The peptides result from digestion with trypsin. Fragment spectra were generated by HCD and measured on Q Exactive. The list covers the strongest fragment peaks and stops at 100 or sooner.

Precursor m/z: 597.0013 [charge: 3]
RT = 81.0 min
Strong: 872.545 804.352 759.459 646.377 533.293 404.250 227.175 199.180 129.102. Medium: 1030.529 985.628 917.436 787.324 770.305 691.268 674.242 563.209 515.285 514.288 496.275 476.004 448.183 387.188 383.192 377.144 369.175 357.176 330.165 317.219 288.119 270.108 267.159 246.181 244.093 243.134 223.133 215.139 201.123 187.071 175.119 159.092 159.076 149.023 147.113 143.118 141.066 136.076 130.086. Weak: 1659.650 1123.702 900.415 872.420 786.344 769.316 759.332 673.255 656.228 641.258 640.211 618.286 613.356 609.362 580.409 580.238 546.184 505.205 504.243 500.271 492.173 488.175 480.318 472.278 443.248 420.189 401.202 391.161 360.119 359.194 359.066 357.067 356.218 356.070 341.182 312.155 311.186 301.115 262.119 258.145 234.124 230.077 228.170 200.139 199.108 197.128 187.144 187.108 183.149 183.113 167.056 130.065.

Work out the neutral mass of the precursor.
The value is 1787.982 Da, the product of (m/z − 1.00728) and 3.

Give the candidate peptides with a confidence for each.
#1 ADNFDQLILLIESAVK, 99%

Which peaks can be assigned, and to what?
129.102 -> y1-H2O, 130.086 -> y1-NH3, 147.113 -> y1, 159.076 -> a2, 187.071 -> b2, 199.180 -> int. LI-CO, 215.139 -> int. IE-CO, 227.175 -> int. LI, 228.170 -> y2-H2O, 230.077 -> int. DN, 234.124 -> int. NF-CO, 243.134 -> int. IE, 244.093 -> int. DQ, 246.181 -> y2, 258.145 -> y5-H2O^2+, 262.119 -> int. NF, 270.108 -> int. ESA-H2O, 288.119 -> int. ESA, 301.115 -> b3, 312.155 -> int. IES-H2O, 317.219 -> y3, 330.165 -> int. IES, 356.218 -> int. LIE, 357.176 -> int. DQL, 377.144 -> int. DNF, 387.188 -> int. ESAV, 391.161 -> int. FDQ, 401.202 -> int. IESA, 404.250 -> y4, 420.189 -> a4, 443.248 -> int. LIES, 448.183 -> b4, 492.173 -> int. DNFD, 504.243 -> int. FDQL, 505.205 -> int. NFDQ, 515.285 -> y5-H2O, 533.293 -> y5, 546.184 -> b5-NH3, 563.209 -> b5, 646.377 -> y6, 673.255 -> b6-H2O, 674.242 -> b6-NH3, 691.268 -> b6, 759.459 -> y7, 786.344 -> b7-H2O, 787.324 -> b7-NH3, 804.352 -> b7, 872.545 -> y8, 900.415 -> b8-NH3, 917.436 -> b8, 985.628 -> y9, 1030.529 -> b9

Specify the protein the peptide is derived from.
Stage 0 sporulation protein A homolog (Cthe_1378, A3DF81, Acetivibrio thermocellus), residues 114 to 129.

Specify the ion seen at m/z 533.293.
m/z 533.293, ion y5, the last 5 residues (ESAVK), charge 1+.